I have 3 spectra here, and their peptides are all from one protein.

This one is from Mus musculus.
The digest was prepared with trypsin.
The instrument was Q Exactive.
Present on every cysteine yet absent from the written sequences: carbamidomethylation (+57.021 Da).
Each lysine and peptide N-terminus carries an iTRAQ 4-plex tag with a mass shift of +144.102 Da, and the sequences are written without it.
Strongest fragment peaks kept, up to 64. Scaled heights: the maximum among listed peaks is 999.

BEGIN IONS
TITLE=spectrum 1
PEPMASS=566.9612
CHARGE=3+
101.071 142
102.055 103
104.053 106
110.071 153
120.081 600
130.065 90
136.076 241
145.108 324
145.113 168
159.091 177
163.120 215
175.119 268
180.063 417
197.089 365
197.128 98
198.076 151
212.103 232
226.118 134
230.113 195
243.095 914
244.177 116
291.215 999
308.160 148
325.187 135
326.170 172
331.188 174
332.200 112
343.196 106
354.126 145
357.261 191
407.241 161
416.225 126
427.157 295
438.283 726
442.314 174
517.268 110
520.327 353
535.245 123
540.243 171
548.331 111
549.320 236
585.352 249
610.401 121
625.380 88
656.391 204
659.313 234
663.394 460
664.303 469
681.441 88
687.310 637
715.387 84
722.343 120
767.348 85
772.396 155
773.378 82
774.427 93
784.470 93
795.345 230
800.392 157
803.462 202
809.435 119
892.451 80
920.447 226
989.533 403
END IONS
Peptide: WWM[Oxidation]MLQPQFK
Posterior probability: 99%
Fragment ions: Q immonium at 101.071, M immonium at 104.053, F immonium at 120.081, cleaved tag at 145.108, W immonium at 159.091, y1 at 291.215, b1 at 331.188, y4^2 at 332.200, y2 at 438.283, b2 at 517.268, y3-18 at 548.331, y3-17 at 549.320, y4 at 663.394, b3 at 664.303, a4 at 767.348, y5-17 at 774.427, b4 at 795.345

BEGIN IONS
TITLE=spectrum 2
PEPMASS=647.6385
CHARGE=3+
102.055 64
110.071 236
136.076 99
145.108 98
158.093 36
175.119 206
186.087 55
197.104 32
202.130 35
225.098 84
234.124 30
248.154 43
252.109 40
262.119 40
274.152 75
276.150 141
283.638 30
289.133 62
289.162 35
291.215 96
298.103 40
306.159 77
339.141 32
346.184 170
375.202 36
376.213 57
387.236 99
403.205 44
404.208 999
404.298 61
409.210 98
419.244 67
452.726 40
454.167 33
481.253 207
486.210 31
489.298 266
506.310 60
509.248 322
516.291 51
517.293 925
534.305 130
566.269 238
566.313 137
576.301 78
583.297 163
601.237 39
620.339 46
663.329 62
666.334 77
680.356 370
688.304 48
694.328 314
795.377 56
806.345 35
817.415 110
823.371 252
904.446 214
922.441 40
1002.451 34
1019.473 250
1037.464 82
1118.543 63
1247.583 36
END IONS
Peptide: GSGYGQEVDSHNFIMR
Posterior probability: 99%
Fragment ions: E immonium at 102.055, H immonium at 110.071, Y immonium at 136.076, cleaved tag at 145.108, y1-17 at 158.093, y1 at 175.119, internal-GQ at 186.087, internal-SH-28 at 197.104, b1 at 202.130, internal-SH at 225.098, internal-NF-28 at 234.124, internal-HN at 252.109, internal-NF at 262.119, y2-17 at 289.133, b2 at 289.162, y2 at 306.159, internal-SHN at 339.141, b3 at 346.184, internal-NFI at 375.202, y6^2 at 409.210, y3 at 419.244, y7^2 at 452.726, internal-DSHN at 454.167, a4 at 481.253, internal-SHNF at 486.210, b4 at 509.248, b5 at 566.269, y4 at 566.313, y5-17 at 663.329, a6 at 666.334, y5 at 680.356, b12^2 at 688.304, b6 at 694.328, a7 at 795.377, b7-17 at 806.345, y6 at 817.415, b7 at 823.371, y7 at 904.446, b8 at 922.441, y8-17 at 1002.451, y8 at 1019.473, b9 at 1037.464, y9 at 1118.543, y10 at 1247.583

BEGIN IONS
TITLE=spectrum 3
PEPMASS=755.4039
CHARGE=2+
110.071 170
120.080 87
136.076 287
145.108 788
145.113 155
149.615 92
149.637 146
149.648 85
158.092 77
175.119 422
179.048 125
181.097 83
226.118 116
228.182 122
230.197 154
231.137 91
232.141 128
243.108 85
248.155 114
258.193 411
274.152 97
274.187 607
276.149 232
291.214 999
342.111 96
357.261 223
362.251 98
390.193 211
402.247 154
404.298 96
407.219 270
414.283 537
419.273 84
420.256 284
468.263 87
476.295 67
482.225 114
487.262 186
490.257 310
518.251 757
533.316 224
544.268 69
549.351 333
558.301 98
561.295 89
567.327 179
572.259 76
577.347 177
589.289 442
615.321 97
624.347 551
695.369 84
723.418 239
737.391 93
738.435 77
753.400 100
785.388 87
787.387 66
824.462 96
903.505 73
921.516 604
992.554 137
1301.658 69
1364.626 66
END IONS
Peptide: MNQAPTVGFEK
Posterior probability: 99%
Fragment ions: F immonium at 120.080, cleaved tag at 145.108, internal-NQ at 243.108, a1 at 248.155, y1-17 at 274.187, b1 at 276.149, y1 at 291.214, b2 at 390.193, y2-18 at 402.247, y2 at 420.256, a3 at 490.257, b3 at 518.251, a4 at 561.295, y3 at 567.327, b4-17 at 572.259, b4 at 589.289, y4 at 624.347, y5 at 723.418, b6 at 787.387, y6 at 824.462, y7-18 at 903.505, y7 at 921.516, y8 at 992.554

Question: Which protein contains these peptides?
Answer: CMP-N-acetylneuraminate-beta-galactosamide-alpha-2,3-sialyltransferase 2 (St3gal2, Q11204).

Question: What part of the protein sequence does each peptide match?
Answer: WWMMLQPQFK (111-120), GSGYGQEVDSHNFIMR (163-178), MNQAPTVGFEK (179-189).

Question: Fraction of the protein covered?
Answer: Covered: 37 of 350 residues = 11%.